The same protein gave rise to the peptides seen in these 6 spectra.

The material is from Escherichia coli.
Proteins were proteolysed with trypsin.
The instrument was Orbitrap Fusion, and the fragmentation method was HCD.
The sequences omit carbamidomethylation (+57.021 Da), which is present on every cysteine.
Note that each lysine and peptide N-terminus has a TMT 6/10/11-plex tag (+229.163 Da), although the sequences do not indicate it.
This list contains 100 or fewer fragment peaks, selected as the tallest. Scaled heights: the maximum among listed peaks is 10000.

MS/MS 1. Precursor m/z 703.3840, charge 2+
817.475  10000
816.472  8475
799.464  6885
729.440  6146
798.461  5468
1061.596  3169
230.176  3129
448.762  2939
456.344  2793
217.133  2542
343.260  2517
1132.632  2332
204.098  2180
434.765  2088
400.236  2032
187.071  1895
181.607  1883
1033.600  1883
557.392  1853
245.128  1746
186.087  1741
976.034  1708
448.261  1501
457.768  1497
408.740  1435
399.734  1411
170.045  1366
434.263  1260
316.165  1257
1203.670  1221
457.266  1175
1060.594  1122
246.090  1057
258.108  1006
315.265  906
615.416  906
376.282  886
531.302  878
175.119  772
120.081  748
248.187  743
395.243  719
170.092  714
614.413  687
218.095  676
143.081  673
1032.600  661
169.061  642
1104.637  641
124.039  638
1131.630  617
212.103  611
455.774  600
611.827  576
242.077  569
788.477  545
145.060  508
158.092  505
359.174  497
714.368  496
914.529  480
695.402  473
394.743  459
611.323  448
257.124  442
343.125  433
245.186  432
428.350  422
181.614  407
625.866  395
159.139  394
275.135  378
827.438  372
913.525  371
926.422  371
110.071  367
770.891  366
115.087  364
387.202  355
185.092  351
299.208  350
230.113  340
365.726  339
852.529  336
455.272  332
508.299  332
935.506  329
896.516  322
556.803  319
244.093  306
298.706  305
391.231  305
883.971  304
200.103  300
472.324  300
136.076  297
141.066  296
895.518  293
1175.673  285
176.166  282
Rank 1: LLTGDSPFAANA, 0.99
Identified fragments: b6 (816.472); b5 (729.440); b6-18 (798.461); b2 (456.344); b1 (343.260); y2 (204.098); y2-17 (187.071); b3 (557.392); y2-18 (186.087); internal PFA (316.165); b8 (1060.594); y3-17 (258.108); a1 (315.265); F immonium (120.081); b4 (614.413); a8 (1032.600); b9 (1131.630); a6 (788.477); y3-18 (257.124); a2 (428.350); y3 (275.135); b7 (913.525); internal PFAA (387.202); b7-18 13C (896.516); b7-18 (895.518)

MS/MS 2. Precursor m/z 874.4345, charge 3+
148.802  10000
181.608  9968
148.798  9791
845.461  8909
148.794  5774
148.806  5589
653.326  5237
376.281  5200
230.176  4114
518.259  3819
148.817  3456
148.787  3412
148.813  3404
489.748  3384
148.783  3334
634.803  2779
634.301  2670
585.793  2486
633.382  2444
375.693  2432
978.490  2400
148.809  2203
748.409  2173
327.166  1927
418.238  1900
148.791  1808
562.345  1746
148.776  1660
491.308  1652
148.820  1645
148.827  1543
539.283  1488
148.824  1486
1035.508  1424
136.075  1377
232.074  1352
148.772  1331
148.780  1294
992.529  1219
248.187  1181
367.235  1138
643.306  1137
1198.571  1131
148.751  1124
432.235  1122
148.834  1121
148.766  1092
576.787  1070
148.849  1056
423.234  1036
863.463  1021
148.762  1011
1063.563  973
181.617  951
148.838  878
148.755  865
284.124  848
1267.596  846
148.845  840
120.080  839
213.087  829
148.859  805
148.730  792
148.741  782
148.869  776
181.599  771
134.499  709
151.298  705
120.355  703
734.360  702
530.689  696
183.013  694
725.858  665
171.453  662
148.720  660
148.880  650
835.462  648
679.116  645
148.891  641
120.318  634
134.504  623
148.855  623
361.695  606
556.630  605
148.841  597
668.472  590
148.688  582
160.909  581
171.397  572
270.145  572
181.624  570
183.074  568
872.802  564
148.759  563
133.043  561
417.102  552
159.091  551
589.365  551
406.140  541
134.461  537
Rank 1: HGDNPLN[Deamidated]GYSICAFPDAADK, 0.99
Identified fragments: y6 (845.461); b4 (653.326); y1 (376.281); b8^2+ (518.259); b7^2+ (489.748); b10-17^2+ (634.803); b10-18^2+ (634.301); y4 (633.382); b5^2+ (375.693); b7 (978.490); y5 (748.409); b4^2+ (327.166); y3 (562.345); y2 (491.308); b3 (539.283); b8 (1035.508); Y immonium (136.075); y7 (992.529); b1 (367.235); b10^2+ (643.306); b9 (1198.571); b6^2+ (432.235); y6^2+ (423.234); b6 (863.463); y8 (1063.563); internal PDA (284.124); b10-18 (1267.596); F immonium (120.080); a6 (835.462); b3^2+ (270.145); C(cam) immonium (133.043)

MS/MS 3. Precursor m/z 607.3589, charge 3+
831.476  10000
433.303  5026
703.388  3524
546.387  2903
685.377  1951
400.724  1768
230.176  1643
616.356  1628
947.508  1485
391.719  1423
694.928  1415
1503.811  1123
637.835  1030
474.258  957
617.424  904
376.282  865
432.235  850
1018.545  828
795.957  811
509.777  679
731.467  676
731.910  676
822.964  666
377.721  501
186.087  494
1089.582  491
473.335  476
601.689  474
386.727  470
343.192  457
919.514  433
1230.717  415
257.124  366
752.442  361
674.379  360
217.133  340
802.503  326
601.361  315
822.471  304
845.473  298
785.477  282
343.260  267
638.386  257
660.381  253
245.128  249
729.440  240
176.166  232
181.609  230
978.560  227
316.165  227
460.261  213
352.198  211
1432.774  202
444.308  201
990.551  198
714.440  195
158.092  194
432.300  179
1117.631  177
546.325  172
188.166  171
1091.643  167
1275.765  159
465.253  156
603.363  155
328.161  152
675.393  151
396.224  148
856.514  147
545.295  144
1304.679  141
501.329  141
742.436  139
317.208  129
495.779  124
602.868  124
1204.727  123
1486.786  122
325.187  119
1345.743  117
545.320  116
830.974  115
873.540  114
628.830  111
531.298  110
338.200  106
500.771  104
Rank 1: LTGDSPFAANALGK, 0.90
Identified fragments: y2 (433.303); b5 (703.388); y3 (546.387); b5-18 (685.377); b4 (616.356); b7 (947.508); y4 (617.424); y1 (376.282); b8 (1018.545); y5 (731.467); b9 (1089.582); a3 (473.335); precursor-17^3+ (601.689); a7 (919.514); internal AAN (257.124); y6 (802.503); precursor-18^3+ (601.361); y6-17 (785.477); b1 (343.260); b2 (444.308); a8 (990.551); y5-17 (714.440); a5 (675.393); y7-17 (856.514); b3 (501.329); y7 (873.540)

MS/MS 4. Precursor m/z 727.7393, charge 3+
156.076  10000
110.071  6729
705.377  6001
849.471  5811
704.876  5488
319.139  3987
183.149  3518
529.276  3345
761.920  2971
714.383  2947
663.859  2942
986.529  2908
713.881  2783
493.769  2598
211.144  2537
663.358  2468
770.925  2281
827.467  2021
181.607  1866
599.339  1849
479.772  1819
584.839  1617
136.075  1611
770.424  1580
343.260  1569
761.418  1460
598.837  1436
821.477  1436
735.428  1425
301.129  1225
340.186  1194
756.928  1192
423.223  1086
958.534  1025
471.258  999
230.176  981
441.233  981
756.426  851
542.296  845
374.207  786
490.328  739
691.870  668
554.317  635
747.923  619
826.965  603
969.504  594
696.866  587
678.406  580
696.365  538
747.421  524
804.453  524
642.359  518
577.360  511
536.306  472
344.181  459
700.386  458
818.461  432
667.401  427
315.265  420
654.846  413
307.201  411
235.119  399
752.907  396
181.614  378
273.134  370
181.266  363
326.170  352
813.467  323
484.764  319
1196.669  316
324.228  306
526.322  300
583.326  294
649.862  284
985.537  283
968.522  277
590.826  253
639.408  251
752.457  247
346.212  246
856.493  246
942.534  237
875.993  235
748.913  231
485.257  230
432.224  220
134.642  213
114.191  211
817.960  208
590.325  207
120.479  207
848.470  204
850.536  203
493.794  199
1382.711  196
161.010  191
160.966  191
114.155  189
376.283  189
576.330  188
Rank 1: LFSTGNHPIETLLPLYH, 0.99
Identified fragments: y1 (156.076); H immonium (110.071); b11-17^2+ (705.377); b6 (849.471); b11-18^2+ (704.876); y2 (319.139); internal PI-28 (183.149); y4 (529.276); b12-17^2+ (761.920); b11^2+ 13C (714.383); b10^2+ 13C (663.859); b7 (986.529); b11^2+ (713.881); b7^2+ (493.769); internal PI (211.144); b10^2+ (663.358); b12^2+ 13C (770.925); b9^2+ 13C (599.339); Y immonium (136.075); b12^2+ (770.424); b1 (343.260); b12-18^2+ (761.418); b9^2+ (598.837); a6 (821.477); b5 (735.428); y2-18 (301.129); internal PIE (340.186); a7 (958.534); internal PIET (441.233); b8^2+ (542.296); internal PLY (374.207); b2 (490.328); internal PIETL (554.317); b13^2+ (826.965); b7-17 (969.504); b4 (678.406); y5 (642.359); b3 (577.360); internal IET (344.181); b13-17^2+ (818.461); internal PIETLL (667.401); a1 (315.265); b10-17^2+ (654.846); internal HP (235.119); internal IET-18 (326.170); b7-18^2+ (484.764); b9 (1196.669); internal LLP (324.228); y8 (985.537); b7-18 (968.522); b9-17^2+ 13C (590.826); y7 (856.493); b7-17^2+ (485.257); y3 (432.224); b13-18^2+ (817.960); b9-17^2+ (590.325)

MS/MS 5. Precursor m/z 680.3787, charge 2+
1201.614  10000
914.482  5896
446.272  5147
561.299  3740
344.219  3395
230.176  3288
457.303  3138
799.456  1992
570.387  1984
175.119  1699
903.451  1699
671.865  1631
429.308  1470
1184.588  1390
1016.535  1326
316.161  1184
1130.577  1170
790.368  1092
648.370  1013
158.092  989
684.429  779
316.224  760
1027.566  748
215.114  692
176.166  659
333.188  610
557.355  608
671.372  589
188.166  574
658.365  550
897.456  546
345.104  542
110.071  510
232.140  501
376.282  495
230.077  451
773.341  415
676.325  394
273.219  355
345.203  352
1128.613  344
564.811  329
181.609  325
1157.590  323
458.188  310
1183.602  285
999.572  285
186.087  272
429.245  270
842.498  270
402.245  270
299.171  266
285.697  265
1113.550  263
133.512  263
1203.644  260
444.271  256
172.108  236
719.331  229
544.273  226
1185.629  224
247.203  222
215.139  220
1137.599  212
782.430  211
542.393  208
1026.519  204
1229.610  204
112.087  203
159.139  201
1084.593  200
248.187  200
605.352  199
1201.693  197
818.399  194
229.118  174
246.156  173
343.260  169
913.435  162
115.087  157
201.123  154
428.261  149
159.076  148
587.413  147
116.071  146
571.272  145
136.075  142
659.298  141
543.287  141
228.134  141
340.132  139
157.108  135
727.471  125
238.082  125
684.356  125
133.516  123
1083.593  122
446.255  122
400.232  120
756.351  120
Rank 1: NIINDDITGR, 0.99
Identified fragments: b6 (914.482); y4 (446.272); y5 (561.299); b5 (799.456); y1 (175.119); y8 (903.451); precursor-17^2+ (671.865); y9 (1016.535); y3-17 (316.161); y7 (790.368); y1-17 (158.092); b4 (684.429); b7 (1027.566); y2-17 (215.114); y3 (333.188); precursor-18^2+ (671.372); b6-17 (897.456); internal NDD (345.104); y2 (232.140); internal ND (230.077); y7-17 (773.341); y6 (676.325); b8 (1128.613); internal INDD (458.188); a7 (999.572); y4-17 (429.245); y5-17 (544.273); b9 (1185.629); internal IT (215.139); b5-17 (782.430); R-17 immonium (112.087); internal DI (229.118); internal DI-28 (201.123); y4-18 (428.261); internal TG (159.076); y6-17 (659.298); y5-18 (543.287); internal IN (228.134); y1-18 (157.108)

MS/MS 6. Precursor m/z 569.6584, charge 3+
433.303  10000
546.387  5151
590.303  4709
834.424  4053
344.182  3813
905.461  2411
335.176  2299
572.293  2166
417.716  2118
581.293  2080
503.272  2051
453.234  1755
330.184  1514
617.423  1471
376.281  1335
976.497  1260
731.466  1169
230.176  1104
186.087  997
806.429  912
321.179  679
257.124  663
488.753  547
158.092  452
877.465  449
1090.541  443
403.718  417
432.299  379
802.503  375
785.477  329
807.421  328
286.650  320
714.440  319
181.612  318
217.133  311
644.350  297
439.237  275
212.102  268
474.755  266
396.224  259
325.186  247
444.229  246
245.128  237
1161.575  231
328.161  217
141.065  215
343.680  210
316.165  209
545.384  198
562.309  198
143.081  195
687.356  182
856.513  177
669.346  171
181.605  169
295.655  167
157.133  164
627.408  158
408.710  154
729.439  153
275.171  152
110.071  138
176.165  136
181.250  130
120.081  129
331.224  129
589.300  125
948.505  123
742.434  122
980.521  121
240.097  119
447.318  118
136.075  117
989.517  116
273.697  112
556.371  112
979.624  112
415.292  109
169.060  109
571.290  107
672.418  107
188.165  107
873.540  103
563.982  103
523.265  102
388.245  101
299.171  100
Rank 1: TGDSPFAANALGK, 0.99
Identified fragments: y2 (433.303); y3 (546.387); b4 (590.303); b6 (834.424); b7 (905.461); b4-18 (572.293); b3 (503.272); y4 (617.423); y1 (376.281); b8 (976.497); y5 (731.466); internal AN (186.087); a6 (806.429); internal AAN (257.124); internal AN-28 (158.092); a7 (877.465); b9 (1090.541); y6 (802.503); y6-17 (785.477); y5-17 (714.440); internal PF-28 (217.133); internal PF (245.128); b10 (1161.575); internal PFA (316.165); a4 (562.309); internal AA (143.081); b5 (687.356); y7-17 (856.513); b5-18 (669.346); F immonium (120.081); b1 (331.224); a8 (948.505); y3^2+ (273.697); y2-18 (415.292); y7 (873.540); precursor-17^3+ (563.982); b2 (388.245)

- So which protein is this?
  Protein/nucleic acid deglycase HchA (hchA, Q8XB78).

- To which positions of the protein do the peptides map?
  LFSTGNHPIETLLPLYH (68-84), HGDNPLNGYSICAFPDAADK (196-215), NIINDDITGR (241-250), LLTGDSPFAANA (257-268), LTGDSPFAANALGK (258-271), TGDSPFAANALGK (259-271).

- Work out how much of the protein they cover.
  22%, that is 62 of 283 residues.